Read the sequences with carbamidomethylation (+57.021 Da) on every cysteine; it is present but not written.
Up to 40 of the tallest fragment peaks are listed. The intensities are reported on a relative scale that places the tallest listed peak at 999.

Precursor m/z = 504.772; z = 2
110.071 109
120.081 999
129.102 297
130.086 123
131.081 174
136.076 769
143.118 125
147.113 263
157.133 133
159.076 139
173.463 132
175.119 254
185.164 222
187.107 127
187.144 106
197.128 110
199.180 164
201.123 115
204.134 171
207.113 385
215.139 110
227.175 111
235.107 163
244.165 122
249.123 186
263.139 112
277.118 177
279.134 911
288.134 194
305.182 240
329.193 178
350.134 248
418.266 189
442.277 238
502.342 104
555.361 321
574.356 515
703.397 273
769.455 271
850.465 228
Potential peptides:
  GTFEGVLTGK	very strong, 99%
Chemical formula: C45H73N11O15
Explained intensity: 40%
Bond coverage: 7 of 9
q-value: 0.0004
Neutral mass: 1007.529 Da
Order not fixed by the main ion series: G1-T2, G5-V6
Peak assignments:
m/z 120.081: imm F
m/z 129.102: y1-H2O
m/z 130.086: y1-NH3
m/z 131.081: a2
m/z 147.113: y1
m/z 159.076: b2
m/z 187.107: y2-NH3
m/z 204.134: y2
m/z 288.134: b3-H2O
m/z 305.182: y3
m/z 418.266: y4
m/z 574.356: y6
m/z 703.397: y7
m/z 850.465: y8

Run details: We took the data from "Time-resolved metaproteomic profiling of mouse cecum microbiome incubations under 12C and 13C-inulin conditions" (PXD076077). The protein sample was treated with trypsin for digestion. Instrument: Orbitrap Fusion; fragmentation: HCD.